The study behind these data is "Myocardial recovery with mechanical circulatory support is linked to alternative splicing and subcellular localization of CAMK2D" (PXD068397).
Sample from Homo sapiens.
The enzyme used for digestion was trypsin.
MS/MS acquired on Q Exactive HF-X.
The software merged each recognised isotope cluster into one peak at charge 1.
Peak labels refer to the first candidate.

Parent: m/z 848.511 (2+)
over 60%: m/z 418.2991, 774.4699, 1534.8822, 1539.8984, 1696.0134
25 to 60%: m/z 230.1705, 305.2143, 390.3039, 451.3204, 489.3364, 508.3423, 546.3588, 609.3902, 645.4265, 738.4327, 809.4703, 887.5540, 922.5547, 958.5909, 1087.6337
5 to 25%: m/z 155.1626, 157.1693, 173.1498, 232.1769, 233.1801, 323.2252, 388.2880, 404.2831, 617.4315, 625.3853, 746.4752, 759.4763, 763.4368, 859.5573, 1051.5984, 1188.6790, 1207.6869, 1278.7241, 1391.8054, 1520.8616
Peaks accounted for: 305.21 intact tag | 390.30 a1 | 418.30 b1 | 451.32 y1 | 489.34 b2 | 508.34 y2 | 546.36 b3 | 609.39 y3 | 617.43 a4 | 645.43 b4 | 738.43 y4 | 746.48 a5 | 774.47 b5 | 809.47 y5 | 859.56 a6 | 887.55 b6 | 922.55 y6 | 958.59 b7 | 1051.60 y7 | 1087.63 b8 | 1188.68 b9 | 1207.69 y9 | 1278.72 y10 | 1696.01 p
Top candidate: [TMTpro]-LAGVELAETGK[TMTpro]
Posterior probability: 99%
Other possibilities: nothing close
Modifications: a TMTpro tag on the N-terminus and a TMTpro tag on K11 | Calculated mass: 1695.0064 Da | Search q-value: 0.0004 | Protein match: Protein C3orf33 (C3orf33, Q6P1S2) | Position in protein: 118-128 | Observed mass: 1695.007 Da | Order not fixed by the main ion series: none